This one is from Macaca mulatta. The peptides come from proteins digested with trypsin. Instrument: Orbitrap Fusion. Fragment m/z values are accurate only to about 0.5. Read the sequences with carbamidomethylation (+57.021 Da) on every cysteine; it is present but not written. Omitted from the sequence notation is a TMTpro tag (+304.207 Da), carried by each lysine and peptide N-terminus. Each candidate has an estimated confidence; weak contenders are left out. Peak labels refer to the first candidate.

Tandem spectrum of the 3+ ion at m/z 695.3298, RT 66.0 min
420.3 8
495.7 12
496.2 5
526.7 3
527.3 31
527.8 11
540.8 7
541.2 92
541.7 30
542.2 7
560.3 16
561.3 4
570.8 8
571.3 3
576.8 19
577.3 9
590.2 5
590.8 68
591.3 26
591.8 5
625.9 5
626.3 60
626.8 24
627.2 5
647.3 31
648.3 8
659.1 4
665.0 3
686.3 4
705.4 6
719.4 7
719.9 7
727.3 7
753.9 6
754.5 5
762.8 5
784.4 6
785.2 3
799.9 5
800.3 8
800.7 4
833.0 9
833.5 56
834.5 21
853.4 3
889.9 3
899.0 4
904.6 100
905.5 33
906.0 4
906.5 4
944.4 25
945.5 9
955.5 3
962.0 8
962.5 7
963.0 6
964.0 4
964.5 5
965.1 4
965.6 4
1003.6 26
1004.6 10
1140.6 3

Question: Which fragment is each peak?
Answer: 904.6 -> y8+; 541.2 -> b6++; 590.8 -> b7++; 626.3 -> b8++; 833.5 -> y7+; 905.5 -> y8+ iso1; 647.3 -> y6+; 1003.6 -> y9+; 944.4 -> b5+; 834.5 -> y7+ iso1; 560.3 -> y5+; 1004.6 -> y9+ iso1; 945.5 -> b5+ iso1; 833.0 -> y14++; 570.8 -> y10++; 420.3 -> b1+; 648.3 -> y6+ iso1; 727.3 -> b3+; 719.4 -> b9++; 784.4 -> b4+; 762.8 -> b10++; 899.0 -> b13++; 561.3 -> y5+ iso1; 785.2 -> b4+ iso1; 955.5 -> b14++; 1140.6 -> y10+

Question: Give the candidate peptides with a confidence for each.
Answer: DFCGCHVAWSGSQLR
Probability: 99%

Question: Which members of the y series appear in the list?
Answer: y5, y6, y7, y8, y9, y10 and y14.